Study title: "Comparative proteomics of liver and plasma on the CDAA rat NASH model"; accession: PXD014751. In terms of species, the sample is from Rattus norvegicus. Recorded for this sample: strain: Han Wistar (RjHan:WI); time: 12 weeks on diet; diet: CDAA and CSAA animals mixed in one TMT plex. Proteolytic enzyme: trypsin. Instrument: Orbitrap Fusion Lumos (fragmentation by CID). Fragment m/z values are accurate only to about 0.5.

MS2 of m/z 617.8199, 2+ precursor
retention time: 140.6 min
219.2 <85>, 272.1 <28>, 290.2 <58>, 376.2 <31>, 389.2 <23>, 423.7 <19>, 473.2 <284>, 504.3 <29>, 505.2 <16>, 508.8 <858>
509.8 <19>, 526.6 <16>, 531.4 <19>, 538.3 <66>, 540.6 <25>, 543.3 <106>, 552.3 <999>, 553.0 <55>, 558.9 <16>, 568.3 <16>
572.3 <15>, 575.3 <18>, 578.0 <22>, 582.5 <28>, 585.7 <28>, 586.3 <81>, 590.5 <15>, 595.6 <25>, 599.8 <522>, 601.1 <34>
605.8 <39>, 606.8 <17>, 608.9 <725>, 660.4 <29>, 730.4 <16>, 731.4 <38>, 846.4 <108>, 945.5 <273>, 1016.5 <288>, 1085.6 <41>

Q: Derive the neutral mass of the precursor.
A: 1233.625 Da [(m/z − 1.00728) × 2].

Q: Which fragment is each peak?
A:
219.2 → y(2)
290.2 → y(3)
389.2 → y(4)
504.3 → y(5)
660.4 → b(4)
731.4 → b(5)
846.4 → b(6)
945.5 → b(7)
1016.5 → b(8)
272.1 → y(3)-18
1085.6 → b(9)-18
608.9 → p-18^2

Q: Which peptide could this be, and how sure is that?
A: [+229.1629]-ETAEADVASL (0.99)

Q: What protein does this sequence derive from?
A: Isoform 4 of Tropomyosin alpha-1 chain (Tpm1, P04692-4), residues 43 to 52; it is shared, with other genes numbering 3.

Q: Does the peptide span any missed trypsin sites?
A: No missed cleavages.

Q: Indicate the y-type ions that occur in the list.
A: y2, y3, y4 and y5.